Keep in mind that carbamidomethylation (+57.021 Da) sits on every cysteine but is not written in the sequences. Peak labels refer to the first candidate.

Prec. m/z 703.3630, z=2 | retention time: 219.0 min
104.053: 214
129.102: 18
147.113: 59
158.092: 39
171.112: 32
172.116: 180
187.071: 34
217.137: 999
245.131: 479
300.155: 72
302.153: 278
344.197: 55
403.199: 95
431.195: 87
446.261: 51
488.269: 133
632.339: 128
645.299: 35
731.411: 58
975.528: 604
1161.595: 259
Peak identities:
104.053: Imm-M
129.102: y1-H2O+
147.113: y1+
171.112: internal LG
187.071: internal GE
217.137: a2+
245.131: b2+
300.155: internal LGE
302.153: b3+
344.197: internal PFV
403.199: a4+
431.195: b4+
446.261: y4+
488.269: y8++
632.339: y5+
645.299: internal PFVWD
731.411: y6+
975.528: y8+
1161.595: y10+
Best match: MLGEPFVWDALK (prob. 99%)
Modified residues: none
Calculated monoisotopic mass: 1404.7112 Da
Backbone bonds with an ion: 7 of 11
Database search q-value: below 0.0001

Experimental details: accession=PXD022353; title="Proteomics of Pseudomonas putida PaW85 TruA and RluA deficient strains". Origin (species): Pseudomonas putida KT2440. Experimental condition: strain: PaW85 (KT2440 isogenic); material: whole cells; genotype: truA deletion; medium: M9 glucose + casamino acids; time: mid-log phase. Proteins were digested with trypsin. The instrument used was LTQ Orbitrap XL.